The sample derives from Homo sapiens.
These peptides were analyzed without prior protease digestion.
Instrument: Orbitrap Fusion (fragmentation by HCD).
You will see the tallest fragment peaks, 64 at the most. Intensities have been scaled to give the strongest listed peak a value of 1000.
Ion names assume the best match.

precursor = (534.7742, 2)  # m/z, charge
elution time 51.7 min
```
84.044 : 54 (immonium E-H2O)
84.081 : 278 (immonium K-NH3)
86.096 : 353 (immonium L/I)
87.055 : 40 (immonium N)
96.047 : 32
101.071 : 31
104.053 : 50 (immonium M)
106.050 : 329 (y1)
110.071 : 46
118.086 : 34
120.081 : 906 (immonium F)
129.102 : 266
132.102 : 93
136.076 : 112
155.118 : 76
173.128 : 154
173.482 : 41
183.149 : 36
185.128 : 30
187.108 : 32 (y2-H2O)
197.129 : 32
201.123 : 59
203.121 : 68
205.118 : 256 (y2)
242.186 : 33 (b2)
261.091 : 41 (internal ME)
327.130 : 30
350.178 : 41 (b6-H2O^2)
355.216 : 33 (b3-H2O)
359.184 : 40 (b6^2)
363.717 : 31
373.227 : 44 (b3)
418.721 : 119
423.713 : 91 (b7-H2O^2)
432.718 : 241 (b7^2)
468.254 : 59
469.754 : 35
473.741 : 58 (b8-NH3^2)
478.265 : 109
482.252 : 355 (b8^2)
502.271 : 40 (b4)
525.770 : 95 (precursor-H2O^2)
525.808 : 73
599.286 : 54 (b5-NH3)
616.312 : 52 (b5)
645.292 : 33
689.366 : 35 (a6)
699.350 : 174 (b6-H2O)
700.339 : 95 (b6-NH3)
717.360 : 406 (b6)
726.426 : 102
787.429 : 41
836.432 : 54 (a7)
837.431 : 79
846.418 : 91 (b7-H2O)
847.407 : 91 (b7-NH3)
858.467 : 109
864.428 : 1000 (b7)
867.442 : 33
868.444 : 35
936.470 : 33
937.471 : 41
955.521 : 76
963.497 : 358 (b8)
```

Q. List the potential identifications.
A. KLMENTFVS - 99%

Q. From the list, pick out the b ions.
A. b2, b3, b4, b5, b6, b7 and b8.

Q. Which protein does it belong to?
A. DNA replication ATP-dependent helicase/nuclease DNA2 (DNA2, P51530), residues 580 to 588.

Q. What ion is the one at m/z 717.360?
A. The peak at m/z 717.360 is assigned to b6, which represents the first 6 residues (KLMENT), charge 1+.